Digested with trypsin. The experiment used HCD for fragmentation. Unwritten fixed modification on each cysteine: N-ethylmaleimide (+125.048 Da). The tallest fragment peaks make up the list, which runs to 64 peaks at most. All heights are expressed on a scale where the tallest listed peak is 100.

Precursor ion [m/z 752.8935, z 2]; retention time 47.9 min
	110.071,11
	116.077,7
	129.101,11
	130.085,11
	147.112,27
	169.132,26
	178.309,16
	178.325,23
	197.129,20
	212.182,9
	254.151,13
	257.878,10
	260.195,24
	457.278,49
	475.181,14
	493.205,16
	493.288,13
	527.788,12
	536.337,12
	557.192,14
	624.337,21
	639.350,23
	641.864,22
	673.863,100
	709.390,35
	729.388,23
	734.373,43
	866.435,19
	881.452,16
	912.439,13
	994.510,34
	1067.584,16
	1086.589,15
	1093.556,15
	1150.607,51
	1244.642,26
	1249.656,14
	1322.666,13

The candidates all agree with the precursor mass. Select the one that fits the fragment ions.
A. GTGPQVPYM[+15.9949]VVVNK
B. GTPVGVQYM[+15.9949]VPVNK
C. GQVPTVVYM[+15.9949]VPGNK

(B)
Count of matched b and y ions: 3 for A, 10 for B and 2 for C.

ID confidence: almost certain, 99%
Fragment ions:
130.085 y1-NH3
147.112 y1
169.132 internal-PV-CO
197.129 internal-PV
254.151 internal-PVG
457.278 y4
639.350 b7
641.864 y12-CH4SO^2
673.863 y12^2
866.435 y7
994.510 y8
1093.556 y9
1150.607 y10
1244.642 b12
1249.656 y11